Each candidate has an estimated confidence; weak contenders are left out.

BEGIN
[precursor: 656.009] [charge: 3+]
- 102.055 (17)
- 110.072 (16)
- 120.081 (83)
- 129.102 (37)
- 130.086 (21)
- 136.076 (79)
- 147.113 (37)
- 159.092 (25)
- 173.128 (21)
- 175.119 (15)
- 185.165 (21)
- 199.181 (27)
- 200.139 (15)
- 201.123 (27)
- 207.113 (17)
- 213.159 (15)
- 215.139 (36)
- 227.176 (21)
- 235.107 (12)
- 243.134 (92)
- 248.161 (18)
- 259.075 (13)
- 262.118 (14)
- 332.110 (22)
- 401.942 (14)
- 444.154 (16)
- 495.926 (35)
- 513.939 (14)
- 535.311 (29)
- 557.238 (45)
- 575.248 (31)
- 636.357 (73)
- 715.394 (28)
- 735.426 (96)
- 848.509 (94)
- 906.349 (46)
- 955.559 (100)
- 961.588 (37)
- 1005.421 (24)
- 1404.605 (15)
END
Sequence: EM[+15.9949]ANISEDVIIVTSSLTK
Confidence: very high, 99%
Competing matches: none
Mods: oxidation on M2
Chemical formula: C83H144N20O32S
Calculated mass: 1964.9976 Da
Share of listed intensity explained: 59%
Backbone bonds with an ion: 9 of 17
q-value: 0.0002
Protein: Coatomer subunit gamma-2 (copg2, Q9PUE4)
Position in protein: 94-111
Species: Danio rerio
Marked peaks:
- a1, 102.055
- y1-H2O, 129.102
- y1-NH3, 130.086
- y1, 147.113
- int(IS-CO), 173.128
- int(VI-CO), 185.165
- int(II-CO), 199.181
- int(IS), 201.123
- int(VI), 213.159
- int(LT), 215.139
- int(II), 227.176
- y2, 248.161
- b2-H2O, 259.075
- int(SED), 332.110
- b4-H2O, 444.154
- y5, 535.311
- b5-H2O, 557.238
- b5, 575.248
- y6, 636.357
- y7, 735.426
- y8, 848.509
- b8, 906.349
- y9, 961.588
- b9, 1005.421

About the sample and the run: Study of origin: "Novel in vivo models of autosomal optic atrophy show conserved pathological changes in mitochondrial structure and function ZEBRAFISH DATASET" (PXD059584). Species of origin: Danio rerio. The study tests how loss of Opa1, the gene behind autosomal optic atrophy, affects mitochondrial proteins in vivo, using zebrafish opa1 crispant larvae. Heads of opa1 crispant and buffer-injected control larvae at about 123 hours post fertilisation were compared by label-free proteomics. Experimental condition: material: larval heads. Enzyme: trypsin. Spectra from Q Exactive. Multiply charged fragments may be listed at their singly charged m/z, since the data were charge-deconvoluted.